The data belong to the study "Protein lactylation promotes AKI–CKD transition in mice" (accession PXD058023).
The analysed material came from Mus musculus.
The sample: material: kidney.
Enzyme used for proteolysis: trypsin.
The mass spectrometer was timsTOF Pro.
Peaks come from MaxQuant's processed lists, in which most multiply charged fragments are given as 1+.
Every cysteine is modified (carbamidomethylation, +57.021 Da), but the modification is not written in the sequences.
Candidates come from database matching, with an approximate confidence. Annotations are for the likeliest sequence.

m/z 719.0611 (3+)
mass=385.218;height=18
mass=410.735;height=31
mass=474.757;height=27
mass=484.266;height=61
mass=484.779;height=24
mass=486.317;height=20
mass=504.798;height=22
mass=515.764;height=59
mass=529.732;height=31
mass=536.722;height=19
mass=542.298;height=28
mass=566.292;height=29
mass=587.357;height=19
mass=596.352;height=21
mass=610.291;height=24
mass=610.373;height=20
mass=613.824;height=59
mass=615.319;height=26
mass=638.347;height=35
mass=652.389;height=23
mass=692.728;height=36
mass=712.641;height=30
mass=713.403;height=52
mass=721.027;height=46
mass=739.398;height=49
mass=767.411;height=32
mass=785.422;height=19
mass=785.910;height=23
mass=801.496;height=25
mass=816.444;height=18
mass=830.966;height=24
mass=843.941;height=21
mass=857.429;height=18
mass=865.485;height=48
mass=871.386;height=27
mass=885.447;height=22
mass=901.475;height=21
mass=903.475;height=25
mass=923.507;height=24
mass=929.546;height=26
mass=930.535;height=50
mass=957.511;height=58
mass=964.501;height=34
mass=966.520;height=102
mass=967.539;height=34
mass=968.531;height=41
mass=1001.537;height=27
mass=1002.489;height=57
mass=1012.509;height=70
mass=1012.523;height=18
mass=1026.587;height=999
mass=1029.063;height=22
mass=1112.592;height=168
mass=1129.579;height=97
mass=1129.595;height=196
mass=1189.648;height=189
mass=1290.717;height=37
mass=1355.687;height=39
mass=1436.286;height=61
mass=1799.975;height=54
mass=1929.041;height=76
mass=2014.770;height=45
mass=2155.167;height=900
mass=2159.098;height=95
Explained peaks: b9-H2O^2+ 474.757; y8-H2O^2+ 504.798; b11^2+ 613.824; b13^2+ 785.422; b8 865.485; y7 929.546; b9 966.520; y8 1026.587; b10 1129.595; y9 1189.648; y10 1290.717; b12 1355.687; y15 1799.975; prec 2155.167
Sequence: VQKPPTDVTYPEK[+86.0368]TLQPK, 30% / VQKPPTDVTYPEKTLQPK[+86.0368], 10% / something else, 60%